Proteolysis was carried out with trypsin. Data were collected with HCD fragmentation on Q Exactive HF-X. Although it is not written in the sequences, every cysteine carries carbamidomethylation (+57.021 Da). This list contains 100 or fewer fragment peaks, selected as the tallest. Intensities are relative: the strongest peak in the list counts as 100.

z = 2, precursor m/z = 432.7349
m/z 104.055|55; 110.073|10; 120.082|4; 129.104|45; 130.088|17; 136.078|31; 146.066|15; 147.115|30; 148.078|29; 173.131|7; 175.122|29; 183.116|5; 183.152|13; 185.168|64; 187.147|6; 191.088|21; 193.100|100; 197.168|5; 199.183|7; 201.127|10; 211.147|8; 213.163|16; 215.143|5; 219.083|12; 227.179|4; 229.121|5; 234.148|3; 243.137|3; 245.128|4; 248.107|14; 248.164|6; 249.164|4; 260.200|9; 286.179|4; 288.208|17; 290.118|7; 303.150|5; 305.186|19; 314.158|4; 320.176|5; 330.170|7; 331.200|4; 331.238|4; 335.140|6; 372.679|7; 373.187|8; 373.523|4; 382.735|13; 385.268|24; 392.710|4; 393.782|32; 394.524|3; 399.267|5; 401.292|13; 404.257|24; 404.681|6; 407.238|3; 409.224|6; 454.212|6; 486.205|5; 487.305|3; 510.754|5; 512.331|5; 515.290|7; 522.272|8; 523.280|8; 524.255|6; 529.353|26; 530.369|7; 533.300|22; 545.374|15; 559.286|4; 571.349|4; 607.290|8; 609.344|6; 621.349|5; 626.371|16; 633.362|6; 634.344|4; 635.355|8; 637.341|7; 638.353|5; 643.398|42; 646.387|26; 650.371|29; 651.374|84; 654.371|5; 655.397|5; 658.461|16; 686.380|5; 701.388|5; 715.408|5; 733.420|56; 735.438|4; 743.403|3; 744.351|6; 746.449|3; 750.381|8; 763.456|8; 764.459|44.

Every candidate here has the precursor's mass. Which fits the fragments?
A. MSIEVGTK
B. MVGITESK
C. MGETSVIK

Answer: A (MSIEVGTK). A count of matched b and y ions gives 8 for A, 4 for B and 3 for C.

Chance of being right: 99%
Peak labels: y7 (733.420) | immonium M (104.055) | y1-H2O (129.104) | y1 (147.115) | y6 (646.387) | y4 (404.257) | y5 (533.300) | a2 (191.088) | y3 (305.186) | y1-NH3 (130.088) | b2 (219.083) | internal SIE (330.170) | y5-H2O (515.290) | y2 (248.164) | y7-H2O (715.408) | b3-H2O (314.158)